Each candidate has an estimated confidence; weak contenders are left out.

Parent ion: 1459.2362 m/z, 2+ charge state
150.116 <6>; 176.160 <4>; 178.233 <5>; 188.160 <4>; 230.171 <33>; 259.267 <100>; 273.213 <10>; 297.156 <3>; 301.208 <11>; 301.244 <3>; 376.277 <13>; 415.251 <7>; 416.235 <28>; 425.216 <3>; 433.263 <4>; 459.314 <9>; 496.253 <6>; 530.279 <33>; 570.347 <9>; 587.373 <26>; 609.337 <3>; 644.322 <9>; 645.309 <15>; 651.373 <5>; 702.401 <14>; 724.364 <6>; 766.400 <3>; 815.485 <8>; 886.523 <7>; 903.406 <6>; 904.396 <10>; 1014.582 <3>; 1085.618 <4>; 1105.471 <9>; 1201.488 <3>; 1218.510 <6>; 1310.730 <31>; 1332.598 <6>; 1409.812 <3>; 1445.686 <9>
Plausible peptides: {"[TMT6plex]-ANN[Deamidated]NSGN[Deamidated]SNNLLVPGAAQAIDQM[Oxidation]K[TMT6plex]": "speculative", "[TMT6plex]-ANN[Deamidated]N[Deamidated]SGNSNNLLVPGAAQAIDQM[Oxidation]K[TMT6plex]": "speculative", "[TMT6plex]-AN[Deamidated]NNSGN[Deamidated]SNNLLVPGAAQAIDQM[Oxidation]K[TMT6plex]": "speculative", "[TMT6plex]-AN[Deamidated]NN[Deamidated]SGNSNNLLVPGAAQAIDQM[Oxidation]K[TMT6plex]": "speculative"}
Localization is not certain.
Protein match: Small, acid-soluble spore protein A (sspA, P04831)
Protein's organism: Bacillus subtilis
Annotated peaks, assuming the first: 230.171 -> whole tag, 273.213 -> a1, 297.156 -> PGAA internal, 301.208 -> b1, 376.277 -> y1, 415.251 -> b2, 425.216 -> PGAAQ internal, 459.314 -> y2-CH4SO, 496.253 -> PGAAQA internal, 530.279 -> b3, 587.373 -> y3-CH4SO, 644.322 -> b4, 651.373 -> y3, 702.401 -> y4-CH4SO, 766.400 -> y4, 815.485 -> y5-CH4SO, 886.523 -> y6-CH4SO, 903.406 -> b7, 1014.582 -> y7-CH4SO, 1085.618 -> y8-CH4SO, 1201.488 -> b10-NH3, 1310.730 -> y11-CH4SO

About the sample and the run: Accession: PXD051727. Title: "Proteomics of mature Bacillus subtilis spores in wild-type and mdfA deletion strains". Sample from Bacillus subtilis PY79. Experimental condition: strain: PY79; material: mature spores; extract: high pH reversed-phase peptide fraction; fraction: 3. The enzyme used for digestion was trypsin. The mass spectrometer used for acquisition was Orbitrap Fusion.